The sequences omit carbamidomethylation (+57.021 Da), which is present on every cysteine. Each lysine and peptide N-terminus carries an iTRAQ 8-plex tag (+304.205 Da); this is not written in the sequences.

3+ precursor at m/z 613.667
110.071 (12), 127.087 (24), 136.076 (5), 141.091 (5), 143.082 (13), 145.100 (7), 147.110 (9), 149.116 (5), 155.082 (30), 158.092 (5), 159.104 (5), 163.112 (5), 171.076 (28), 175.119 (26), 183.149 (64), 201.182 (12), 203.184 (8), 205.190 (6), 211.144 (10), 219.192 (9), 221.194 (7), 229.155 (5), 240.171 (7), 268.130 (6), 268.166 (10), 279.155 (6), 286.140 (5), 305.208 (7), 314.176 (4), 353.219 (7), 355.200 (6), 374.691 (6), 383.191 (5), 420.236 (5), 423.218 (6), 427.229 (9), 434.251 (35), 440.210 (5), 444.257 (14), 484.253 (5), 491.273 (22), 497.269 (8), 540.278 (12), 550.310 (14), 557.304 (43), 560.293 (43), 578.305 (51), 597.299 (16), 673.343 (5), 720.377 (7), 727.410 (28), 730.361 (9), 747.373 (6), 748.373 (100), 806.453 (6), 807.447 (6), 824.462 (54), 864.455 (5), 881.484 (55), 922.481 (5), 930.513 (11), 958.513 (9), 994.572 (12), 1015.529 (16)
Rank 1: EGSP(ox)GPLGPIGP(ox)P(ox)GVR
Estimated confidence: 0.75
Marked peaks:
110.071 12 none
127.087 24 GP-CO internal
136.076 5 none
141.091 5 none
143.082 13 P(ox)G-CO internal
145.100 7 none
147.110 9 none
149.116 5 none
155.082 30 GP internal
158.092 5 y1-NH3
159.104 5 none
163.112 5 none
171.076 28 P(ox)G internal
175.119 26 y1
183.149 64 PL-CO internal
201.182 12 none
203.184 8 none
205.190 6 none
211.144 10 PL internal
219.192 9 none
221.194 7 none
229.155 5 none
240.171 7 none
268.130 6 P(ox)GP internal
268.166 10 GPL internal
279.155 6 y5++
286.140 5 none
305.208 7 none
314.176 4 none
353.219 7 none
355.200 6 none
374.691 6 none
383.191 5 P(ox)P(ox)GV internal
420.236 5 none
423.218 6 none
427.229 9 y4-NH3
434.251 35 b1
440.210 5 none
444.257 14 y4
484.253 5 none
491.273 22 b2
497.269 8 none
540.278 12 y5-NH3
550.310 14 a3
557.304 43 y5
560.293 43 b3-H2O
578.305 51 b3
597.299 16 y6-NH3
673.343 5 b4-H2O
720.377 7 a5
727.410 28 y7
730.361 9 b5-H2O
747.373 6 none
748.373 100 b5
806.453 6 none
807.447 6 none
824.462 54 y8
864.455 5 y9-NH3
881.484 55 y9
922.481 5 none
930.513 11 a7
958.513 9 b7
994.572 12 y10
1015.529 16 b8

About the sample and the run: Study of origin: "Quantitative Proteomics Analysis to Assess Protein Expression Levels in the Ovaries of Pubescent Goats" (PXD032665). Sample species: Capra hircus. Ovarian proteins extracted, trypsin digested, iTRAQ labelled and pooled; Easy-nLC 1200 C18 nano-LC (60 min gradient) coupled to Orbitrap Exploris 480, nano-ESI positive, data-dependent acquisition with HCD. The protease used was trypsin.